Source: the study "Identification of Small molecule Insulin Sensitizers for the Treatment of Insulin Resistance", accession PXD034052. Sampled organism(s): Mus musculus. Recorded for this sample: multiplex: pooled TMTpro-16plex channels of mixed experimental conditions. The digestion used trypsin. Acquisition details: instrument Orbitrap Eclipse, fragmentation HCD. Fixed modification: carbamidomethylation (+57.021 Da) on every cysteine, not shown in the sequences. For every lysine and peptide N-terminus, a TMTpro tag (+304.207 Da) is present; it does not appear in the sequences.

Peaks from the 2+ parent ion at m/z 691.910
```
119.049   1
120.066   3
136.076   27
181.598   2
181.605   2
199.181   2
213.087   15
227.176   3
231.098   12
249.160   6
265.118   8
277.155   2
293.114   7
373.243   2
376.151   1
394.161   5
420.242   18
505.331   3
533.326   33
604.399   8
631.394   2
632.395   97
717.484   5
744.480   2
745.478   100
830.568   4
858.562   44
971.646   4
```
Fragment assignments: y1 = 120.066 | Y immonium = 136.076 | int IL-CO = 199.181 | int IL = 227.176 | y2-H2O = 231.098 | int LY-CO = 249.160 | int YE-CO = 265.118 | int LY = 277.155 | int YE = 293.114 | y3-H2O = 394.161 | b1 = 420.242 | a2 = 505.331 | b2 = 533.326 | a3 = 604.399 | b3 = 632.395 | a4 = 717.484 | b4 = 745.478 | a5 = 830.568 | b5 = 858.562 | b6 = 971.646
Best candidate: DLVILLYET, confident
Chemical formula: C59[13C]7H108N10[15N]2O19
Intensity explained: 94%
Peptide ends: one end was not made by the enzyme
Stretches of unproven order: Y7-E8